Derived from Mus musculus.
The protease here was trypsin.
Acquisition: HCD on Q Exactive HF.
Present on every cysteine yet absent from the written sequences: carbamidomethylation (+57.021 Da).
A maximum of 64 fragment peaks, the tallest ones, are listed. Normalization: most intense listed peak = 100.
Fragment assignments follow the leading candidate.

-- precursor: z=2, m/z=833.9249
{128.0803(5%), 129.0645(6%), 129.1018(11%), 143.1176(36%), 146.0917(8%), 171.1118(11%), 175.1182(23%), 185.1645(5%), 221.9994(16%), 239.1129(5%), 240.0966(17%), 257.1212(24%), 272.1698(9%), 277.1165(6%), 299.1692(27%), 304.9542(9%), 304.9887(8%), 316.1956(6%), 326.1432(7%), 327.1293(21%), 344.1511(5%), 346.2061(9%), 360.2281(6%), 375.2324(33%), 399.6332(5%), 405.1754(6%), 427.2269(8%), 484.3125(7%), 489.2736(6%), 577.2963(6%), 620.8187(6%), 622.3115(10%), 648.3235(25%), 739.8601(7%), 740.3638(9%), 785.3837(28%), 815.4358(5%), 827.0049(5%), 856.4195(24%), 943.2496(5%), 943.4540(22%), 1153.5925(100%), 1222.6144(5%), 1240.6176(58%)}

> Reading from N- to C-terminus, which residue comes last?
Arginine, i.e. R.

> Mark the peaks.
  1153.5925 y11
  1240.6176 y12
  143.1176 a2
  375.2324 y3
  785.3837 y7
  299.1692 b3
  648.3235 y6
  856.4195 y8
  257.1212 internal QQ
  175.1182 y1
  943.4540 y9
  171.1118 b2
  740.3638 y14-NH3^2+
  427.2269 b4
  326.1432 internal QQS-H2O
  739.8601 y14-H2O^2+
  577.2963 y11^2+
  620.8187 y12^2+
  344.1511 internal QQS
  1222.6144 y12-H2O

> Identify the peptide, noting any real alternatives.
AVQQSPLSAHSADSIR 0.99

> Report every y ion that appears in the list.
y1, y3, y6, y7, y8, y9, y11 and y12.

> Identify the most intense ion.
Ion y11 is the peak at m/z 1153.5925: the last 11 residues (PLSAHSADSIR), charge 1+.

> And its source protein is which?
Paraneoplastic antigen-like protein 5 (Pnma5, Q5DTT8), residues 274 to 289.